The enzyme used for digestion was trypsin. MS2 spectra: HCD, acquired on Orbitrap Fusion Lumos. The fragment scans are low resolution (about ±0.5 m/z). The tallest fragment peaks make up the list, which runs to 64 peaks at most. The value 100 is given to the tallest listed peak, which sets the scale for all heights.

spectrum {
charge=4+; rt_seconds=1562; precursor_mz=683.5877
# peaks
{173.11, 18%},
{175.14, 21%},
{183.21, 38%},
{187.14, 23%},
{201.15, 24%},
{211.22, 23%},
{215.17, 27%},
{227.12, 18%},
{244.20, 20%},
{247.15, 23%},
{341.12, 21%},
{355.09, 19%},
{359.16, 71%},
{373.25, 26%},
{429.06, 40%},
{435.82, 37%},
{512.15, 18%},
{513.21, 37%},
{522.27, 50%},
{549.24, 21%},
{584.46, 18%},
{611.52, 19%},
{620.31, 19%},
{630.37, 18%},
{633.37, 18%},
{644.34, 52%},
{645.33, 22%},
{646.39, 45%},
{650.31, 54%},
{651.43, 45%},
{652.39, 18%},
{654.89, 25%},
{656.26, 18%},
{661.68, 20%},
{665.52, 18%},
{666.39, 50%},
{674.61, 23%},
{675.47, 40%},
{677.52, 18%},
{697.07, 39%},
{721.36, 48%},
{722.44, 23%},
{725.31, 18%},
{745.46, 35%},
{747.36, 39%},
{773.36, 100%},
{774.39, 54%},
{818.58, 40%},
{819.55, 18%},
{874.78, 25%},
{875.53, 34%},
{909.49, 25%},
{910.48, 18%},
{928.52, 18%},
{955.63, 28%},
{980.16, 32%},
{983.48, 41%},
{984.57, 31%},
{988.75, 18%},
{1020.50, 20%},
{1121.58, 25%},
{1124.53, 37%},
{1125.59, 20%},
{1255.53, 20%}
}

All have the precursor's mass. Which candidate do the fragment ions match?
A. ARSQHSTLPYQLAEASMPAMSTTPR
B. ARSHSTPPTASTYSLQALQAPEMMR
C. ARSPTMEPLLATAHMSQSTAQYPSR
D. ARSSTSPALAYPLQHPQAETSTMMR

Answer: C

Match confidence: high
Marked peaks: 175.14 = y1 +R | 359.16 = y3 +PS | 522.27 = y4 +Y | 650.31 = y5 +Q | 721.36 = y6 +A | 909.49 = y8 +ST | 1124.53 = y10 +SQ | 1255.53 = y11 +M | 697.07 = y12++ +H | 818.58 = y15++ +ATA | 874.78 = y16++ +L | 980.16 = y18++ +PL | 513.21 = b5 | 644.34 = b6 +M | 773.36 = b7 +E | 435.82 = b8++ +P | 983.48 = b9 +L | 584.46 = b11++ +LA | 955.63 = b18++ | 244.20 = y2-H2O | 633.37 = y5-NH3 | 1020.50 = y9-NH3 | 645.33 = b6 isotope | 722.44 = y6 isotope | 774.39 = b7 isotope | 910.48 = y8 isotope | 984.57 = b9 isotope | 1125.59 = y10 isotope